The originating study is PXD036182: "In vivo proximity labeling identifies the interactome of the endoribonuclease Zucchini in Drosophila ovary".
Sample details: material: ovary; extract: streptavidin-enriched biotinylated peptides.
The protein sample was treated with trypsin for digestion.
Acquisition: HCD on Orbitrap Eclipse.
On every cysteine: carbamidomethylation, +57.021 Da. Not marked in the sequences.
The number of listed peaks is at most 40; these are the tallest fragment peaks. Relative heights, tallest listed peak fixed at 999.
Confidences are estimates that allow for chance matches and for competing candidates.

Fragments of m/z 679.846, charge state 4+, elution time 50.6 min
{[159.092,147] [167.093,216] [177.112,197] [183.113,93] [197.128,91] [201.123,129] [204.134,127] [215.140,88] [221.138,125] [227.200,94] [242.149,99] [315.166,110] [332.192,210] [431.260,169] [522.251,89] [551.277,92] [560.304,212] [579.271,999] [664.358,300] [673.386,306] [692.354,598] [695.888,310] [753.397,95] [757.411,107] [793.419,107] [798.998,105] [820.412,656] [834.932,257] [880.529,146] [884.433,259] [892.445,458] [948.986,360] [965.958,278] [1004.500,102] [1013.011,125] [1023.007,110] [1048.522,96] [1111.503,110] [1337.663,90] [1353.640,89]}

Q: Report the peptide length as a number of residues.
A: 23 residues.

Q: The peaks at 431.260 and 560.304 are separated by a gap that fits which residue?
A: Here the gap is 129.044, a match for glutamate (E) with its residue mass of 129.043.

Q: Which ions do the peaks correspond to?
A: 332.192 -> y3, 431.260 -> y4, 560.304 -> y5, 673.386 -> y6, 695.888 -> y12++, 753.397 -> y13++, 834.932 -> y14++, 892.445 -> y15++, 948.986 -> y16++, 1013.011 -> y17++, 522.251 -> b4, 579.271 -> b5, 692.354 -> b6, 820.412 -> b7, 1048.522 -> b9, 884.433 -> b15++, 965.958 -> b16++, 201.123 -> y2-NH3, 315.166 -> y3-NH3, 1004.500 -> y17-NH3++, 551.277 -> a5, 664.358 -> a6, 242.149 -> int(LQ)

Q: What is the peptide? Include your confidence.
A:
1. RAYMGLQIDYDLRGDYILEVNAK - probable, 90%

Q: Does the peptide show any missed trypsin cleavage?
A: missed=2; after R1 and R13.

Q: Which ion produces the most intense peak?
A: The signal at m/z 579.271 is annotated b5: the first 5 residues (RAYMG), charge 1+.